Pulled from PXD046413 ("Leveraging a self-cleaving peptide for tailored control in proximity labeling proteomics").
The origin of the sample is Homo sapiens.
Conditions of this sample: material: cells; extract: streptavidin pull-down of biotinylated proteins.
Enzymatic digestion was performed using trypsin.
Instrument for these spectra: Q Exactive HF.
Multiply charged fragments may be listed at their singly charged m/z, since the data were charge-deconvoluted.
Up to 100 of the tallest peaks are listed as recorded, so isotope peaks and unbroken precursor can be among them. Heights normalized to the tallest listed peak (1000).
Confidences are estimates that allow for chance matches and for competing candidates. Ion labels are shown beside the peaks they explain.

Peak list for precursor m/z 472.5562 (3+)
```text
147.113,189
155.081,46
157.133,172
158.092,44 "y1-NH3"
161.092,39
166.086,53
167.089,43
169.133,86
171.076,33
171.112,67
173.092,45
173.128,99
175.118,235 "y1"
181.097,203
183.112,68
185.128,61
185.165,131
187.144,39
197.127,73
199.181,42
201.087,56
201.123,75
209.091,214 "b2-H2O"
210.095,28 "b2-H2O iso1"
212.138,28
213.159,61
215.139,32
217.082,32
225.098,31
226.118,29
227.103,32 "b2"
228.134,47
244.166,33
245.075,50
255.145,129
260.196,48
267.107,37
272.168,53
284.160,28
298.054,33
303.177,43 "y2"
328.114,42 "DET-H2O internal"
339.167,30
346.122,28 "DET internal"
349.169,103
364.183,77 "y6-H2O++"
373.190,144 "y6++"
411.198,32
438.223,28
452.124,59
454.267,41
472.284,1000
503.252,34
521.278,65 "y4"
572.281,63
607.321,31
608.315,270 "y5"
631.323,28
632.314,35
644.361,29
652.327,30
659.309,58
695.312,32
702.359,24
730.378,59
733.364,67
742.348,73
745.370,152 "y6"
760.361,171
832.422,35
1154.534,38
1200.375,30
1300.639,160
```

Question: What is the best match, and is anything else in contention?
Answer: EPDETVHSFAQR
Assignment confidence: 0.99

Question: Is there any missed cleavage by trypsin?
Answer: It has none.